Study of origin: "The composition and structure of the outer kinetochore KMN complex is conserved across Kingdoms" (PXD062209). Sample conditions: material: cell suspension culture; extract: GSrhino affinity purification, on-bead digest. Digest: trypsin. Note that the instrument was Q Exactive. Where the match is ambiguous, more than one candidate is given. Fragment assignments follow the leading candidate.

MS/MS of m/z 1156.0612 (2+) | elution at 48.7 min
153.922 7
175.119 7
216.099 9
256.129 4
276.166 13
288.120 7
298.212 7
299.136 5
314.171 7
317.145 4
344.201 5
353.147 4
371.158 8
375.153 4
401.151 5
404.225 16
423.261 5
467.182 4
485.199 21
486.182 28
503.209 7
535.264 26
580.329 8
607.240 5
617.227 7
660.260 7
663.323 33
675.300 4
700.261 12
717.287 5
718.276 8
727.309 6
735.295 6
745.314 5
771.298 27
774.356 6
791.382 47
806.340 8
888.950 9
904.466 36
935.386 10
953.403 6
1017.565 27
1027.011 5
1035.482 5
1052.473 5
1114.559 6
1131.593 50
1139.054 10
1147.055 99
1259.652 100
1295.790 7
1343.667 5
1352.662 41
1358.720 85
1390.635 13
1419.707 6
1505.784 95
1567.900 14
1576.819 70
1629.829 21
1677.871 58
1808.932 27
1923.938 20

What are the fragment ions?
y1 +R 175.119, y2 +T 276.166, y3 +Q 404.225, y4 +M 535.264, y5 +Q 663.323, y6 +Q 791.382, y7 +L 904.466, y9 +NL 1131.593, y10 +Q 1259.652, y11 +V 1358.720, y12 +F 1505.784, y13 +A 1576.819, y14 +T 1677.871, y16 +DM 1923.938, b2 +QS 216.099, b3 +T 317.145, b5 +AD 503.209, b7 +MT 735.295, b8 +A 806.340, b9 +F 953.403, b10 +V 1052.473, y6-NH3 774.356, y9-NH3 1114.559, b3-H2O 299.136, b4-NH3 371.158, b5-H2O 485.199, b5-NH3 486.182, b6-NH3 617.227, b7-H2O 717.287, b7-NH3 718.276, b9-H2O 935.386, b13-NH3 1390.635, prec-H2O(2+) 1147.055, TAD internal 288.120, STAD internal 375.153

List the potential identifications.
QSTADMTAFVQNLLQQMQTR, 0.99

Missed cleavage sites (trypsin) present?
It has none.